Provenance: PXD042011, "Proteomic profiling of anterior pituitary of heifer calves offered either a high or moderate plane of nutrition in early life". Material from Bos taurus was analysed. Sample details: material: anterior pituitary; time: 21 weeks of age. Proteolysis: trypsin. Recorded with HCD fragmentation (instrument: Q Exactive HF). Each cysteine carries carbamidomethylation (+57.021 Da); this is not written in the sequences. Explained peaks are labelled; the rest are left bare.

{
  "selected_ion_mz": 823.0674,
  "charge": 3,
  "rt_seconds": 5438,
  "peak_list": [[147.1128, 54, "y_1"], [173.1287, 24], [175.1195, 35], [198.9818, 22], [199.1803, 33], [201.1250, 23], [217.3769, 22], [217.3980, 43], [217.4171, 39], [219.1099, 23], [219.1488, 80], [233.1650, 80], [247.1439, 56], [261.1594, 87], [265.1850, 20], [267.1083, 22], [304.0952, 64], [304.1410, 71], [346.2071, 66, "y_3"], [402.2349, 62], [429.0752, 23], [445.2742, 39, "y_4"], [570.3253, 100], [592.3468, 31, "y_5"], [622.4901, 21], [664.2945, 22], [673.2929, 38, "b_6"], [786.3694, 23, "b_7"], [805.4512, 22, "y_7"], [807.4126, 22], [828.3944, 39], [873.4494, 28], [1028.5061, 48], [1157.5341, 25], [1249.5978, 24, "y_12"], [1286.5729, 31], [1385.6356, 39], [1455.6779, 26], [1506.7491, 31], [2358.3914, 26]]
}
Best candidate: ACNLDVILGFDGSGDQNVFVAQK (0.90)
Modified residues: only the fixed ones
Monoisotopic mass: 2466.1849 Da
Mass error: -1.8 ppm
Protein's organism: Bos taurus
Precursor neutral mass: 2466.180 Da